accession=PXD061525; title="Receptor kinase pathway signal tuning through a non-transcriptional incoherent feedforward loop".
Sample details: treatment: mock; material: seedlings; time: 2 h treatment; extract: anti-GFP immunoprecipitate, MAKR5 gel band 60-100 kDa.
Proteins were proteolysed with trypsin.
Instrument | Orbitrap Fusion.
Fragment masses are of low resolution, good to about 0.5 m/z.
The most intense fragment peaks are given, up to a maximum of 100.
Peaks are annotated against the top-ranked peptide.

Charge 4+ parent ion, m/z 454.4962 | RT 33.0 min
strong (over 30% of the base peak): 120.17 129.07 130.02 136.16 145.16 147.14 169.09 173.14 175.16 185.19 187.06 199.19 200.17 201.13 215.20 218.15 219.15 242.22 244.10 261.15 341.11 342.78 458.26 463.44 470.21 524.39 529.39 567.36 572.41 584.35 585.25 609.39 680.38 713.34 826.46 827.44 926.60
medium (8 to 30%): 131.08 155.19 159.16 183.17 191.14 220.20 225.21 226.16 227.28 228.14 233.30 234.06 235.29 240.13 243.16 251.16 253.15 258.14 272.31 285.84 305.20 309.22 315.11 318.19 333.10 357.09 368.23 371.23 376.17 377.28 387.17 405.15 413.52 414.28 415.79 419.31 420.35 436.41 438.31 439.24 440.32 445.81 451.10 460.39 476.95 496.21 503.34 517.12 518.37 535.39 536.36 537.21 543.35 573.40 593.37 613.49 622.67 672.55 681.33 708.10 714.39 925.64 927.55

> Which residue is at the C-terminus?
Lysine (K).

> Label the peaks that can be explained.
immonium F = 120.17; y1-H2O = 129.07; y1 = 147.14; y2-H2O = 200.17; y2 = 218.15; b2 = 242.22; y3 = 333.10; b3 = 371.23; b8++ = 445.81; b4 = 458.26; y8++ = 463.44; y4 = 470.21; y10++ = 572.41; y5 = 585.25; y6 = 713.34; y6 isotope = 714.39; y7 = 826.46; y7 isotope = 827.44

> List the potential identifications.
* LQESLTAFVLKDHDAK [99%]

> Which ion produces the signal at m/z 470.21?
At m/z 470.21: y4, corresponding to the last 4 residues (HDAK), charge 1+.

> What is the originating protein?
CCHC-type domain-containing protein (C24_LOCUS25068, A0A5S9YCR3), residues 177 to 192; the same sequence is also encoded elsewhere (other genes: 3).